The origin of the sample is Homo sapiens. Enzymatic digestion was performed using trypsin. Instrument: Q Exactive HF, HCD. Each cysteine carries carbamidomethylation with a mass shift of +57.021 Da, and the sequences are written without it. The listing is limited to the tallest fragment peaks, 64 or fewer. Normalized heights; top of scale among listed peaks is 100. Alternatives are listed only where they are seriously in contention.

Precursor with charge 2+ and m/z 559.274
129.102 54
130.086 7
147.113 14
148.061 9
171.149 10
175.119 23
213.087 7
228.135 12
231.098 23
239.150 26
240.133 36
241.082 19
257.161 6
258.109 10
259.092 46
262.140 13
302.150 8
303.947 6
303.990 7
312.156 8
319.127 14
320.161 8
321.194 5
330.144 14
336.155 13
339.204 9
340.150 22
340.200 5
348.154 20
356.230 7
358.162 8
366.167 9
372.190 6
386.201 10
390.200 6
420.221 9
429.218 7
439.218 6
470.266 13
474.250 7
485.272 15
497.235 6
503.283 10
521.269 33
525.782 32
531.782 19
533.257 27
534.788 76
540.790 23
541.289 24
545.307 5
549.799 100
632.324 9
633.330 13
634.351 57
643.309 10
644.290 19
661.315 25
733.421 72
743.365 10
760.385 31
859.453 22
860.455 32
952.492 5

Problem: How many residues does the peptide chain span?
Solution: 9 amino acid residues.

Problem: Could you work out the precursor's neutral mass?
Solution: Neutral mass: 1116.533 Da; formula: (m/z − 1.00728) × 2.

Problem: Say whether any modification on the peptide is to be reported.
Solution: No, none to report.

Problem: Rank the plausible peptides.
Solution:
1. EEVVQKEQE (confidence 0.99)

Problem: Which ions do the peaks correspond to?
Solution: y1 148.061 | a2 231.098 | b2-H2O 241.082 | y2-H2O 258.109 | b2 259.092 | b3-H2O 340.150 | b3 358.162 | int QKE 386.201 | b4-H2O 439.218 | int VQKE 485.272 | y4 533.257 | y5-H2O 643.309 | y5-NH3 644.290 | y5 661.315 | y6-NH3 743.365 | y6 760.385 | y7 859.453
Probably mixed in: QKVQELQDK/2 at m/z 558.31, with y1 147.113 | b2 257.161 | y2 262.140 | b3 356.230 | y3 390.200 | y4 503.283 | y5 632.324